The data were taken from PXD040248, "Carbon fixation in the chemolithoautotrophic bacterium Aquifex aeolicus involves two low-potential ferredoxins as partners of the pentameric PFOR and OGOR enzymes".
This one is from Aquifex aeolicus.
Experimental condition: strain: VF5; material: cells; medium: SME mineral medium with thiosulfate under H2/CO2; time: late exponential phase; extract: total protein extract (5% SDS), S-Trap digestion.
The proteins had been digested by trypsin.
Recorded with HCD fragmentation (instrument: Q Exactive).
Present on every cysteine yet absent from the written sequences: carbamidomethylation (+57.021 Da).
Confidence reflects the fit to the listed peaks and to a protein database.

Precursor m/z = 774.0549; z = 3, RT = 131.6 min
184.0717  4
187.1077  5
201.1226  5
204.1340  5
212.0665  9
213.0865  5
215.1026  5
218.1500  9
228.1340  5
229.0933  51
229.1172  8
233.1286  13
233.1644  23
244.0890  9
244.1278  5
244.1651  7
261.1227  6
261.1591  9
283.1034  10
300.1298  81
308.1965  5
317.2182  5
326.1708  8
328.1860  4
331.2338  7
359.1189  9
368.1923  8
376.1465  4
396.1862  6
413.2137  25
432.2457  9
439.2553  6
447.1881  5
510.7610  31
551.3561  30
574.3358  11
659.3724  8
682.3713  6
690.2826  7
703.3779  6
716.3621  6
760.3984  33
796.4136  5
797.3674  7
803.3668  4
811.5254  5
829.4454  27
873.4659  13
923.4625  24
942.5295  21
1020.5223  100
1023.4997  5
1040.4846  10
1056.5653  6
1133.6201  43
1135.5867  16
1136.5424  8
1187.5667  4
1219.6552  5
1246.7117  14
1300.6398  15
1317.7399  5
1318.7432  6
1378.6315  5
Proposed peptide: LFDKPDLINEDPYGEGWIAK
P(correct): 99%
Mods: none
Molecular formula: C108H158N24O33
Error: +0.2 ppm
Backbone bonds with an ion: 12 of 19
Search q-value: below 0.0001
Protein match: Glycine cleavage system H protein 2 (gcvH2, O67573)
Position in protein: 95-114
Precursor neutral mass: 2319.143 Da
Order not shown by the fragments: L1-F2, D3-D6, E10-D11, G16-W17, A19-K20
Interpreted peaks:
201.1226 → y2-NH3
218.1500 → y2
233.1644 → a2
244.1278 → b4-NH3 2+
261.1591 → b2
326.1708 → PDL internal
331.2338 → y3
359.1189 → NED internal
439.2553 → PDLI internal
447.1881 → PYGE internal
510.7610 → y9 2+
574.3358 → y5
703.3779 → y6
716.3621 → b6
760.3984 → y7
829.4454 → b7
923.4625 → y8
942.5295 → b8
1020.5223 → y9
1056.5653 → b9
1300.6398 → b11
1378.6315 → y12
Likely co-fragmented peptide: NNAIIFVDNIDLGK, 2+, precursor 773.42. Ions: y2 204.1340, b2 229.0933, b3 300.1298, y3 317.2182, b4 413.2137, y4 432.2457, y6 659.3724, y8 873.4659, y10 1133.6201, y11 1246.7117, y12 1317.7399